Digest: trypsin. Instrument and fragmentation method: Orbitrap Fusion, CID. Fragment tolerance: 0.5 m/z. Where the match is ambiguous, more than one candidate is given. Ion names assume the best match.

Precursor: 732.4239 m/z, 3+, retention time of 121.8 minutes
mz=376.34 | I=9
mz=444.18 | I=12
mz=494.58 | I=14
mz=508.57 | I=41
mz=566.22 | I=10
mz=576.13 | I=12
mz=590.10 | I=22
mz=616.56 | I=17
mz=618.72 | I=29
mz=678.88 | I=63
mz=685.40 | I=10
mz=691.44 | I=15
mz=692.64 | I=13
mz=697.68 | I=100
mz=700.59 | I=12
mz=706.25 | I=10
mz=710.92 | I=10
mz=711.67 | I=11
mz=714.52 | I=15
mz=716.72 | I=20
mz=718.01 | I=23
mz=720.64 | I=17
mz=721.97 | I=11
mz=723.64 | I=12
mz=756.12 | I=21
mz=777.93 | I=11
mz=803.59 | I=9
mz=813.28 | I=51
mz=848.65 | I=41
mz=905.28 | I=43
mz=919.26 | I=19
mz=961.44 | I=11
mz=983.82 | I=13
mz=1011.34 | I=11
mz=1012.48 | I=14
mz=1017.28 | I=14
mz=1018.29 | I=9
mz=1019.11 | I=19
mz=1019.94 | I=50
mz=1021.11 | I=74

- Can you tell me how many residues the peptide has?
  15 amino acid residues.

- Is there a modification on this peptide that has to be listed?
  Yes, this peptide has a TMT 6/10/11-plex tag on the N-terminus and a TMT 6/10/11-plex tag on K2.

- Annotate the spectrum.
  b7++ (618.72), y6 (685.40), b9++ (756.12), y7 (813.28), b11++ (848.65), b12++ (905.28), y14++ (919.26), b13++ (961.44), b14++ (1011.34), y9 (1017.28), y9 13C (1018.29)

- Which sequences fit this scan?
  - [TMT6plex]-EK[TMT6plex]LGEYGFQNALIVR | 0.99